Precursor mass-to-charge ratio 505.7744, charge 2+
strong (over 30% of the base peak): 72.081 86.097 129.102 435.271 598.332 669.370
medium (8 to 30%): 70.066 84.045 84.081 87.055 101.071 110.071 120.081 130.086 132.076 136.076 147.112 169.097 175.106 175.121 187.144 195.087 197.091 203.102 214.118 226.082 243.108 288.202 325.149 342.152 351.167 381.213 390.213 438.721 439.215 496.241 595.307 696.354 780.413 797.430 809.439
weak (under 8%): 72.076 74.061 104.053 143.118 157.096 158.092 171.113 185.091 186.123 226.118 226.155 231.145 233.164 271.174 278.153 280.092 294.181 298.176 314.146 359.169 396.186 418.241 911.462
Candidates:
- VNQAYFIR: 99%
Molecular formula: C47H71N13O12
Theoretical neutral mass: 1009.5345 Da
Matched intensity: 54%
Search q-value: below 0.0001
Fragment assignments: 72.081 = imm V, 86.097 = imm L/I, 598.332 = y4, 669.370 = y5, 435.271 = y3, 797.430 = y6, 101.071 = imm Q, 136.076 = imm Y, 175.121 = y1, 214.118 = b2, 120.081 = imm F, 197.091 = b2-NH3, 84.045 = imm Q-NH3, 288.202 = y2, 243.108 = internal NQ, 325.149 = b3-NH3, 87.055 = imm N, 186.123 = a2, 418.241 = y3-NH3, 396.186 = b4-NH3, 314.146 = internal NQA, 158.092 = y1-NH3, 271.174 = y2-NH3

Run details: Taxon: Maribacter sp. MAR_2009_72. The sample: strain: MAR_2009_72 (DSM 29384); material: cells; medium: HaHa_100V with 0.3 g/L casamino acids; treatment: galactose; dose: 2 g/L; time: harvest at OD600 0.25. The digest was prepared with trypsin. Instrument: Q Exactive HF, HCD.